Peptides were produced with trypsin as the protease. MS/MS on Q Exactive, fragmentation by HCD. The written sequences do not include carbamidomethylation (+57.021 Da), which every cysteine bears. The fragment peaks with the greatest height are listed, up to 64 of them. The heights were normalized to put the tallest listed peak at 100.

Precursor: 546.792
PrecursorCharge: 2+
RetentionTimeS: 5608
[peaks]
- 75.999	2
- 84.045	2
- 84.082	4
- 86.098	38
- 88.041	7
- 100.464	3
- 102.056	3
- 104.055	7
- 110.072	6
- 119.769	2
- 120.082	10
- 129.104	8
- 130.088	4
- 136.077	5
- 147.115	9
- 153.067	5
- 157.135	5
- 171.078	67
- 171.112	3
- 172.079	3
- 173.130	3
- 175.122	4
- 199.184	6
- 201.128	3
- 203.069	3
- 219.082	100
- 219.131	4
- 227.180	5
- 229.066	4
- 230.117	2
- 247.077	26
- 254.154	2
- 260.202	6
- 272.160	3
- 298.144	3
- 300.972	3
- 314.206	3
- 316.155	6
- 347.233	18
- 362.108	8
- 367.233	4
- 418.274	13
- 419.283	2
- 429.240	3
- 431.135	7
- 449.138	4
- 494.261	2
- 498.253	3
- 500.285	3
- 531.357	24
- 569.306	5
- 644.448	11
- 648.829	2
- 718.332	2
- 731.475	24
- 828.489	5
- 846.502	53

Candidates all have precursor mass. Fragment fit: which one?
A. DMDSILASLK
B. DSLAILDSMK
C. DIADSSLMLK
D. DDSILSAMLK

A, i.e. DMDSILASLK. The number of matched b and y ions is 10 for A, 3 for B, 2 for C and 2 for D.

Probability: 0.99
Labelled peaks: a2 = 219.082 | y8 = 846.502 | L/I immonium = 86.098 | b2 = 247.077 | y7 = 731.475 | y5 = 531.357 | y3 = 347.233 | y4 = 418.274 | y6 = 644.448 | y1 = 147.115 | y1-18 = 129.104 | b3 = 362.108 | M immonium = 104.055 | a1 = 88.041 | b4-18 = 431.135 | y2 = 260.202 | DSI internal = 316.155 | IL-28 internal = 199.184 | IL internal = 227.180 | y8-18 = 828.489 | y1-17 = 130.088 | b4 = 449.138 | b2-18 = 229.066 | K-17 immonium = 84.082 | SI-28 internal = 173.130 | DSI-18 internal = 298.144 | DS internal = 203.069 | SI internal = 201.128 | DSIL internal = 429.240 | y6-17^2 = 314.206